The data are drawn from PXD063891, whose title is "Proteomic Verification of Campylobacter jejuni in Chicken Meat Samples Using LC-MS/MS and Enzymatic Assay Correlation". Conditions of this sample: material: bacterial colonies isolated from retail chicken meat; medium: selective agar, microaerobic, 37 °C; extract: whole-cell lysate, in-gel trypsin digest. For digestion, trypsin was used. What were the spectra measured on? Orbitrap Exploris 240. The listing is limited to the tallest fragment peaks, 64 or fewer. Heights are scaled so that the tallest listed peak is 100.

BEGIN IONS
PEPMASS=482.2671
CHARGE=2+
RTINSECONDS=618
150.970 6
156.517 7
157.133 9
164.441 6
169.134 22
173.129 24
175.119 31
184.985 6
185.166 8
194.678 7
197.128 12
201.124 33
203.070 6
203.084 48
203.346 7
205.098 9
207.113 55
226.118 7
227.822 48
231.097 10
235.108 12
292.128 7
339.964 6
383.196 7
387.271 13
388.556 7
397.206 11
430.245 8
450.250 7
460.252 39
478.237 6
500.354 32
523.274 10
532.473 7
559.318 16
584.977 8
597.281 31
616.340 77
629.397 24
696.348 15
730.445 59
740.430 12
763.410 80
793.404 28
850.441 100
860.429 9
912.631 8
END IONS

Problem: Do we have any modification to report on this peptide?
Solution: None.

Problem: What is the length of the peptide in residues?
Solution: Residues: 9.

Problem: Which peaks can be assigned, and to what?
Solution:
m/z 173.129: a2
m/z 175.119: y1
m/z 201.124: b2
m/z 292.128: internal SFG
m/z 460.252: y4
m/z 559.318: y5
m/z 616.340: y6
m/z 763.410: y7
m/z 850.441: y8

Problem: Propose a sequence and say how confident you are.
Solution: ISFGVGVER (0.99)

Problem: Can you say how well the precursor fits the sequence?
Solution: That is an error of +1.2 ppm, since the calculated m/z is 482.2665.

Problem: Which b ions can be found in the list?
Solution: b2.